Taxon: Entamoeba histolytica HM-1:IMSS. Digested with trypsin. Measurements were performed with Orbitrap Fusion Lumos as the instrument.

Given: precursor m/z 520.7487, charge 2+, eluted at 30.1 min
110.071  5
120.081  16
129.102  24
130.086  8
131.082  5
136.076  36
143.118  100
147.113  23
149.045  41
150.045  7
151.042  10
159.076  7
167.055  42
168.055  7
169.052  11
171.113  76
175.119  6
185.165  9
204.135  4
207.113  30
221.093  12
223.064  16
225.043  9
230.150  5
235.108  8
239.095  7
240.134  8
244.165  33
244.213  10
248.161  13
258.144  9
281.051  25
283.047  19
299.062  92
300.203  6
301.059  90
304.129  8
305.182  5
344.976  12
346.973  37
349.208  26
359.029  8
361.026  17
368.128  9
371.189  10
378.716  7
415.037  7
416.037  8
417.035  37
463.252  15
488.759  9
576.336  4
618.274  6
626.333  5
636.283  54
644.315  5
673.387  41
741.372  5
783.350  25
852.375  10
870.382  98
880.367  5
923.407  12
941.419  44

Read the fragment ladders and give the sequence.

Converting the precursor at m/z 520.7487 (2+) to neutral mass gives 1039.483 Da.

y ions, from the C-terminus, starting at water plus a proton (19.018):
y1 147.113: +128.095 = K
y2 248.161: +101.048 = T
y3 349.208: +101.047 = T
y(n) 636.283: +287.075 = an unread stretch
y(n) 783.350: +147.067 = F
y(n) 870.382: +87.032 = S
y(n) 941.419: +71.037 = A
Mass difference, last y ion to MH+: 99.07 = V

The b series goes from the N-terminus, and its starting value is a proton (1.007):
b2 171.113: +170.106 = a gap, perhaps A + V, or G + L/I
b3 258.144: +87.031 = S

Reading, N- to C-terminus: VASF<287.075>TTK (unresolved stretches are given as masses).

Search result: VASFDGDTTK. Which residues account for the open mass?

Gap 287.075 -> DGD (287.075)
Calculated mass 1039.482 Da; observed 1039.483 Da.

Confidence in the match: 99%
Fragment ions: F immonium at 120.08, y1-H2O at 129.10, y1-NH3 at 130.09, a2 at 143.12, y1 at 147.11, b2 at 171.11, a3 at 230.15, b3-H2O at 240.13, y2 at 248.16, b3 at 258.14, y3 at 349.21, y6-H2O at 618.27, y6 at 636.28, y7 at 783.35, y8-H2O at 852.38, y8 at 870.38, y9-H2O at 923.41, y9 at 941.42